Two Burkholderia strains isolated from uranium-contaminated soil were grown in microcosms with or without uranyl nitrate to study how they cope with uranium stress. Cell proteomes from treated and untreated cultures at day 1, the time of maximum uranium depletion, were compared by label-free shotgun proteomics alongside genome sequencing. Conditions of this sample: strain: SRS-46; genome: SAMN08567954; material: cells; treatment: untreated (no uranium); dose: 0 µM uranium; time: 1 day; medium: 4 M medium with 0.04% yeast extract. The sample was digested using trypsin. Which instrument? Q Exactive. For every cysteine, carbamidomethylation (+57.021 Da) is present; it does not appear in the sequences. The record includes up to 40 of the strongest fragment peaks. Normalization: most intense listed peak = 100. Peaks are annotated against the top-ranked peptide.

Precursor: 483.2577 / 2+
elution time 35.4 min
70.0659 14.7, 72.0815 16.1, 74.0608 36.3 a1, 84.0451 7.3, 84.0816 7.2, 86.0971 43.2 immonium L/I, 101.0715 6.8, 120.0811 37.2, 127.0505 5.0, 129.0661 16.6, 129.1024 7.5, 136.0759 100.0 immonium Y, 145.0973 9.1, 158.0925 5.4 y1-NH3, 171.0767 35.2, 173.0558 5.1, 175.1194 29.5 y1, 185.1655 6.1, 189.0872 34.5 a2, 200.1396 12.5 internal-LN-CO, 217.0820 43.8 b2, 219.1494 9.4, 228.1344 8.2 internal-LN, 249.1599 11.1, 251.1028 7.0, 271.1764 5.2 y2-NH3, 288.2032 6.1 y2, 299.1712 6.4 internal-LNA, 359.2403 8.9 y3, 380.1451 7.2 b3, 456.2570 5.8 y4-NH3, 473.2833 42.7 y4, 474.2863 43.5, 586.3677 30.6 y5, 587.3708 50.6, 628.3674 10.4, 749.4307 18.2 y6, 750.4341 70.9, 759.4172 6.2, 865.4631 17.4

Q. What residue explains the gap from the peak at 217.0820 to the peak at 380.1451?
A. The spacing comes out at 163.0631. That corresponds to tyrosine (Y), residue mass 163.0633.

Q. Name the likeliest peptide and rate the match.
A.
* TDYLNALR | 99%

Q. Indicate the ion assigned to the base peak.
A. The peak at m/z 136.0759 is assigned to immonium Y, which represents the immonium ion of tyrosine.

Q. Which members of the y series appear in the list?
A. y1, y2, y3, y4, y5 and y6.